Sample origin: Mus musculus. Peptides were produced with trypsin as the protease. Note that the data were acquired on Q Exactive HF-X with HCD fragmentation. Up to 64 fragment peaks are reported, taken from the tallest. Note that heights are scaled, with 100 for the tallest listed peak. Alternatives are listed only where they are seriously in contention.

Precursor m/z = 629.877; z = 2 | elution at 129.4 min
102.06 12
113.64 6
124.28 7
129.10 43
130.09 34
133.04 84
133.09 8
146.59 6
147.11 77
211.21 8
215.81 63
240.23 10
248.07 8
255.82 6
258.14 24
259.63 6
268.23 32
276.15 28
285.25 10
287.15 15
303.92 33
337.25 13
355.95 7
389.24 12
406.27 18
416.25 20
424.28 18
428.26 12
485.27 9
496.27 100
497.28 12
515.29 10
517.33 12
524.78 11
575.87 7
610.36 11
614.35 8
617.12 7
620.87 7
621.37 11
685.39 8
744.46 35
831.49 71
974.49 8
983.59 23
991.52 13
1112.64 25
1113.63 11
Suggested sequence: [Myristoyl]-GC[Carbamidomethyl]SLNKLEK
Conf.: 90%
PTMs: myristoylation on the N-terminus and carbamidomethylation on C2
Chemical formula: C57H103N13O16S
Monoisotopic mass: 1257.7366 Da
Bonds covered: 7 of 8
Source protein: Raftlin (Rftn1, Q6A0D4)
Residues: 2-10
Species: Mus musculus
Measured neutral mass: 1257.739 Da
Explained peaks:
- 496.27: y8^2+
- 133.04: imm(C(cam))
- 147.11: y1
- 831.49: y7
- 129.10: y1-18
- 744.46: y6
- 130.09: y1-17
- 268.23: b1
- 276.15: y2
- 1112.64: b8
- 258.14: y2-18
- 983.59: b7
- 416.25: y7^2+
- 991.52: y8
- 497.28: b3-18
- 428.26: b2
- 517.33: y4
- 389.24: y3
- 102.06: imm(E)
- 621.37: precursor-17^2+
- 610.36: b4-18
- 515.29: b3
- 240.23: a1
- 485.27: internal NKLE
- 974.49: y8-17
- 248.07: internal C[Carbamidomethyl]S
- 614.35: y5-17
- 620.87: precursor-18^2+